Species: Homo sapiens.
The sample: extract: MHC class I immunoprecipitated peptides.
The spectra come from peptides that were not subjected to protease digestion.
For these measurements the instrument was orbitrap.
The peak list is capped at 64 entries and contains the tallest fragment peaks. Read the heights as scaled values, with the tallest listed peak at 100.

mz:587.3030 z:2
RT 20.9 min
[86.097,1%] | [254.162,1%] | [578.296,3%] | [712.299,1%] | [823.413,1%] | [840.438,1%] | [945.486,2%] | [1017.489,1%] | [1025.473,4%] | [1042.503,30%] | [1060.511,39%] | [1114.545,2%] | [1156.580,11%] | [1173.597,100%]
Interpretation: RPRGGTSQSDI
Probability: 0.90
Modifications: none
Theoretical neutral mass: 1172.5898 Da
Explained intensity: 72%
Cleavages seen: 4 of 10
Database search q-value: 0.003
Protein match: DDB1- and CUL4-associated factor 6 (DCAF6, Q58WW2)
Location: 370-380
Measured neutral mass: 1172.591 Da
Order not shown by the fragments: R3-Q8, S9-D10
What each peak is: 86.097: imm(L/I) | 254.162: b2+ | 578.296: parent-H2O++ | 823.413: b8-NH3+ | 840.438: b8+ | 1017.489: y10+ | 1025.473: b10-NH3+ | 1042.503: b10+ | 1173.597: parent+